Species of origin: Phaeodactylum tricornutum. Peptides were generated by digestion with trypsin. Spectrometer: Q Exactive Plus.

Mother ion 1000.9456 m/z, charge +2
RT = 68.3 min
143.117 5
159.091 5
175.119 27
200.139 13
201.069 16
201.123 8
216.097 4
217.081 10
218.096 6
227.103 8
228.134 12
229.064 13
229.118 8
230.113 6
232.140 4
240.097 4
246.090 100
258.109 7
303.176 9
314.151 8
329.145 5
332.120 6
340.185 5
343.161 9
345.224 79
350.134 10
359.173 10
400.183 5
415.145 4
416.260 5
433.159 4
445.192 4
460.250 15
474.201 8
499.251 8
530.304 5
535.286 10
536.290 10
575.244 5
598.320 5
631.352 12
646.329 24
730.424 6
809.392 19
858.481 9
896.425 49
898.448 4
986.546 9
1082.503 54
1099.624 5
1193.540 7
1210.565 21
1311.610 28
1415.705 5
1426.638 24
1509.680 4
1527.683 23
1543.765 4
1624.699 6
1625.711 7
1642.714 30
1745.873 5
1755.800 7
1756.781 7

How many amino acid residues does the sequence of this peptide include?
16 residues.

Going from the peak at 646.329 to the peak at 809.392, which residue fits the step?
Observed 163.063, residue mass 163.063, matched to tyrosine (Y).

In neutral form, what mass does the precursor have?
1999.877 Da, which is the difference m/z − 1.00728 multiplied by 2.

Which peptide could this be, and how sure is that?
MNIDTDTQWSYWDGLR
Probability: 99%

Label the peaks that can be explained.
175.119: y1; 345.224: y3; 460.250: y4; 646.329: y5; 809.392: y6; 896.425: y7; 1082.503: y8; 1210.565: y9; 1311.610: y10; 1426.638: y11; 1527.683: y12; 1642.714: y13; 1755.800: y14; 246.090: b2; 359.173: b3; 474.201: b4; 575.244: b5; 1193.540: y9-NH3; 1509.680: y12-H2O; 1624.699: y13-H2O; 229.064: b2-NH3; 218.096: a2; 200.139: internal NI-CO; 201.123: internal ID-CO; 217.081: internal DT; 228.134: internal NI; 229.118: internal ID; 230.113: internal TQ; 343.161: internal NID; 433.159: internal DTDT; 445.192: internal IDTD; 159.091: Imm-W; 1625.711: y13-H2O iso1

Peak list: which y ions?
y1, y3, y4, y5, y6, y7, y8, y9, y10, y11, y12, y13 and y14.